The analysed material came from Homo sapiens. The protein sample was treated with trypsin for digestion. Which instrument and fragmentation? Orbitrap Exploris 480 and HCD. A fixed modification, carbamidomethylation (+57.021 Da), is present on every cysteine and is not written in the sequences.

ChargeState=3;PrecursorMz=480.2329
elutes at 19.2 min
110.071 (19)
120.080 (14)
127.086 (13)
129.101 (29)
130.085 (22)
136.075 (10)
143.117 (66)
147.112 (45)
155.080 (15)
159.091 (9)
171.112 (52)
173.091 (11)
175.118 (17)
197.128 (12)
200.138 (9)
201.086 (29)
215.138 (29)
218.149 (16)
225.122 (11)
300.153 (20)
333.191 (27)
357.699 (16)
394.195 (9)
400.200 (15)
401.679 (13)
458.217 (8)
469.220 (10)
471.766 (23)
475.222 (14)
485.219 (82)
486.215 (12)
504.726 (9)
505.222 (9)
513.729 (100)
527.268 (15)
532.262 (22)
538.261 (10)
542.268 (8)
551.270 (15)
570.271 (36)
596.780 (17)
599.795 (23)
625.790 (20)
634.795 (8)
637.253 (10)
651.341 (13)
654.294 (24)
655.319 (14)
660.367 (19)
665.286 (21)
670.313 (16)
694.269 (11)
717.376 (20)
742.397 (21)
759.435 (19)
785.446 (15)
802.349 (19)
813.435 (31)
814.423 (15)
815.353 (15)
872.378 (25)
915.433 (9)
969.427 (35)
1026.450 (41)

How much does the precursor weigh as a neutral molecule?
1437.677 Da. Working: subtract the proton mass 1.00728 from the m/z, then multiply by 3.

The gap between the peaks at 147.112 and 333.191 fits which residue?
Delta = 186.079; match: tryptophan (W) (residue mass 186.079).

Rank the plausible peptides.
VAELGPGCQGHWK
Confidence: 99%

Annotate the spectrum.
147.112 y1, 333.191 y2, 527.268 y4, 815.353 y6, 872.378 y7, 485.219 y8 2+, 1026.450 y9, 513.729 y9 2+, 570.271 y10 2+, 634.795 y11 2+, 670.313 y12 2+, 171.112 b2, 300.153 b3, 129.101 y1-H2O, 130.085 y1-NH3, 505.222 y9-NH3 2+, 625.790 y11-H2O 2+, 143.117 a2, 127.086 int GP-CO, 155.080 int GP, 173.091 int AE-CO, 201.086 int AE, 110.071 imm(H), 159.091 imm(W)

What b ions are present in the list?
b2 and b3.

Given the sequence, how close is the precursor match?
m/z calculated: 480.2347. Resulting error: -3.8 ppm.

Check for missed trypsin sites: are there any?
None.